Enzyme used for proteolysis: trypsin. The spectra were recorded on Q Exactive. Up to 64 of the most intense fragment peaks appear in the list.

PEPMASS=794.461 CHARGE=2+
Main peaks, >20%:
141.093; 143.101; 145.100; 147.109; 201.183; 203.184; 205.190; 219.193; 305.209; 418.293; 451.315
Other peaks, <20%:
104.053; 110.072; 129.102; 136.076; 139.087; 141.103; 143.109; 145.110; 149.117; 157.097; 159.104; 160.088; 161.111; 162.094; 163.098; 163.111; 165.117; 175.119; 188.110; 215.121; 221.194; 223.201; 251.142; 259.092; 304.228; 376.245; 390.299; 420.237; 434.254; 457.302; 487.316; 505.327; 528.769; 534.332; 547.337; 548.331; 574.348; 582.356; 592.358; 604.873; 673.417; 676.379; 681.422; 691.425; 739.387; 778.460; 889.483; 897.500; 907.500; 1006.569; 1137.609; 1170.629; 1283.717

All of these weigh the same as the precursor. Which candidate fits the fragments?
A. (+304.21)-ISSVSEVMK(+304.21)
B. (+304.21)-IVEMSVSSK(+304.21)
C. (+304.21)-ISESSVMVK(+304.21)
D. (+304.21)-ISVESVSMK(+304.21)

Candidate A: (+304.21)-ISSVSEVMK(+304.21). Ion matches (b and y): 13 for A, 4 for B, 7 for C and 7 for D.

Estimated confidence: confident, 99%
Assignments:
104.053	imm. M
305.209	whole tag
390.299	a1
418.293	b1
451.315	y1
487.316	b2-H2O
505.327	b2
574.348	b3-H2O
582.356	y2
592.358	b3
673.417	b4-H2O
681.422	y3
691.425	b4
778.460	b5
889.483	b6-H2O
897.500	y5
907.500	b6
1006.569	b7
1137.609	b8
1170.629	y8